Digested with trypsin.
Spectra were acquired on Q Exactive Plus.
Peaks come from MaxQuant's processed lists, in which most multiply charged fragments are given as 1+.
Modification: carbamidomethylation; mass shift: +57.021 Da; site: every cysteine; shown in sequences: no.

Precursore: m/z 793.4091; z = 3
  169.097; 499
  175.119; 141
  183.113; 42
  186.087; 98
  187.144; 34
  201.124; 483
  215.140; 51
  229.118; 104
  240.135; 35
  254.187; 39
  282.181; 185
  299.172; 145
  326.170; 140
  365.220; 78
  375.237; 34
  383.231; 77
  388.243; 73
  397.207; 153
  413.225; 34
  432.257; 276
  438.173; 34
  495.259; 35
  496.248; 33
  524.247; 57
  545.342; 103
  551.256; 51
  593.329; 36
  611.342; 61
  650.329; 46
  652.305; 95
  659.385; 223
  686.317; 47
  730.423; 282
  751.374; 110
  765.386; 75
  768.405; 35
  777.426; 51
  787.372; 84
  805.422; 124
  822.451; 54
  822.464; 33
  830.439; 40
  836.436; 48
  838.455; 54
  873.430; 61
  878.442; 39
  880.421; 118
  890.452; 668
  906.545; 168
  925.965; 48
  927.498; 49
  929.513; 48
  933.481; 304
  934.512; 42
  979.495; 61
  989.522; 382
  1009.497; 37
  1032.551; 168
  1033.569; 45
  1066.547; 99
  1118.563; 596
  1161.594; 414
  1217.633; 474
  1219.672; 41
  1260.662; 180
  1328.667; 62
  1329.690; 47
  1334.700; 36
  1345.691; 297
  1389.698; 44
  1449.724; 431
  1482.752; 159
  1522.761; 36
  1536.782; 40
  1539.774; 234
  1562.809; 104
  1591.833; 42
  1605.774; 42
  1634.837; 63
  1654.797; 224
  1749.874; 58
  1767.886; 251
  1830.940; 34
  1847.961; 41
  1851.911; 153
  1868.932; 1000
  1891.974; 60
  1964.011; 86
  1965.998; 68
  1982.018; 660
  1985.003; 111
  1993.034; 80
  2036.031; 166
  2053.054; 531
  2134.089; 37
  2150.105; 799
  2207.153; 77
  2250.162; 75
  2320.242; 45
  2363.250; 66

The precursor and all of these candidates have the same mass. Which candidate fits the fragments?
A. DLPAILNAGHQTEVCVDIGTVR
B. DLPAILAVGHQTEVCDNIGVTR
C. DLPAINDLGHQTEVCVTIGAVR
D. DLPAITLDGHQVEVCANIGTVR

Option D, DLPAITLDGHQVEVCANIGTVR.

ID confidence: 99%
Marked peaks: y1 175.119; y3 375.237; y4 432.257; y5 545.342; y6 659.385; y7 730.423; y8 890.452; y9 989.522; y9++ 495.259; y10 1118.563; y11 1217.633; y12 1345.691; y13 1482.752; y14 1539.774; y15 1654.797; y16 1767.886; y17 1868.932; y18 1982.018; y19 2053.054; y20 2150.105; b2 229.118; b3 326.170; b4 397.207; b6 611.342; b11 1161.594; b12 1260.662; b13 1389.698; y8-NH3 873.430; y12-NH3 1328.667; y16-H2O 1749.874; y17-NH3 1851.911; y17-H2O++ 925.965; y18-H2O 1964.011; y19-NH3 2036.031; y20-H2O++ 1066.547; b6-H2O 593.329; a2 201.124; internal PA 169.097; internal AN 186.087; internal IT-CO 187.144; internal IT 215.140; internal LPA 282.181; internal ANI 299.172; internal PAIT 383.231; internal DGHQ 438.173